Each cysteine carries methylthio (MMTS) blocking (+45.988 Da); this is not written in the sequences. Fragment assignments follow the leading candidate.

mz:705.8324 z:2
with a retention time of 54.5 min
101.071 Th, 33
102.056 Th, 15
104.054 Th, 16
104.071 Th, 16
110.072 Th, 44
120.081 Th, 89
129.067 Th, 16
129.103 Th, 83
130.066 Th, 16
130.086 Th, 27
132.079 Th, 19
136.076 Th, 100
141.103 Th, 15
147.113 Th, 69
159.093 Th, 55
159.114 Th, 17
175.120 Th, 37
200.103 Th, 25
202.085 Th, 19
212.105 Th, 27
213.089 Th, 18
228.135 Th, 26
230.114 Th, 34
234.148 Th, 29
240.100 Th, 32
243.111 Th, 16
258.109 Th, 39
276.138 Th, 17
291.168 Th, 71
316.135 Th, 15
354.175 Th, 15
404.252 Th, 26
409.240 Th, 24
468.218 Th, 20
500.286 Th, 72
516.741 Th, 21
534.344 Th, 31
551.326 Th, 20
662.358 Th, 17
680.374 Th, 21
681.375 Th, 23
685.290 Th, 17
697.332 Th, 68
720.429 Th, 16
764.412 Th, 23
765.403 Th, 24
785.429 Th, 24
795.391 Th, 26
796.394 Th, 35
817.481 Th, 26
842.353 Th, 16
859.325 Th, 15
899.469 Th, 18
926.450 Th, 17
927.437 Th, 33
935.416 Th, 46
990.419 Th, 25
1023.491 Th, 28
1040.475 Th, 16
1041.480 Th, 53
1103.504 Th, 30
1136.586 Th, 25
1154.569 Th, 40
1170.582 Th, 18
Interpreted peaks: a1 101.071 | Imm-E 102.056 | Imm-M 104.054 | Imm-F 120.081 | y1-H2O 129.103 | y1-NH3 130.086 | y1 147.113 | a2 230.114 | y2 234.148 | b2-H2O 240.100 | b2 258.109 | y3 291.168 | y4 404.252 | y5 551.326 | y6-H2O 662.358 | y7 795.391 | y9 1040.475
Likeliest peptide: QELNMDEFIGSK (very strong, 99%)
Calculated monoisotopic mass: 1409.6497 Da; Explained intensity: 33%; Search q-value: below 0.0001; Protein match: Cerevisin (PRB1, P09232); Location: 606-617; Precursor neutral mass: 1409.650 Da

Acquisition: Sample origin: Saccharomyces cerevisiae. Sample conditions: material: mitochondria; method: Orbitrap Exploris 480, DDA positive mode. The enzyme used for digestion was trypsin.